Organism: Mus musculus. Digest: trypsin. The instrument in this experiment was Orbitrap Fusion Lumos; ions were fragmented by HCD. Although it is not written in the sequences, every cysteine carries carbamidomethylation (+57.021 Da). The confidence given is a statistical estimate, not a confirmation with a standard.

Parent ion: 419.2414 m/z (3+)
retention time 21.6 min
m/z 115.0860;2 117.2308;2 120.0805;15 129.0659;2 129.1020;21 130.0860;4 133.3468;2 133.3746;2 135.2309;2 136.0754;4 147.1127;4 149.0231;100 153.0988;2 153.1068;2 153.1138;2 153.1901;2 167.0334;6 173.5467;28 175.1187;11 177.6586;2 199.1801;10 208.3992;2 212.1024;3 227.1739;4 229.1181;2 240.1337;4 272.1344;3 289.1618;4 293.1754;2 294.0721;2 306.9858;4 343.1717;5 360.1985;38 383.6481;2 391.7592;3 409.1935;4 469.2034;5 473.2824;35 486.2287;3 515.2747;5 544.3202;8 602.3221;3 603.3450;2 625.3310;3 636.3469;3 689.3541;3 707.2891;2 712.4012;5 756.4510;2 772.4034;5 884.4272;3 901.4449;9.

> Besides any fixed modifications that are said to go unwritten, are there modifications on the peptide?
No.

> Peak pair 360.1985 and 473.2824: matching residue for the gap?
Spacing 113.0839 -> leucine or isoleucine (L/I), residue mass 113.0841.

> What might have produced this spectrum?
LLKENNALANR (prob. 99%)

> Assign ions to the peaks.
175.1187 y1+
199.1801 a2+
227.1739 b2+
272.1344 y2-NH3+
289.1618 y2+
343.1717 y3-NH3+
360.1985 y3+
473.2824 y4+
486.2287 internal KENN
515.2747 y9++
544.3202 y5+
712.4012 b6+
772.4034 y7+
884.4272 y8-NH3+
901.4449 y8+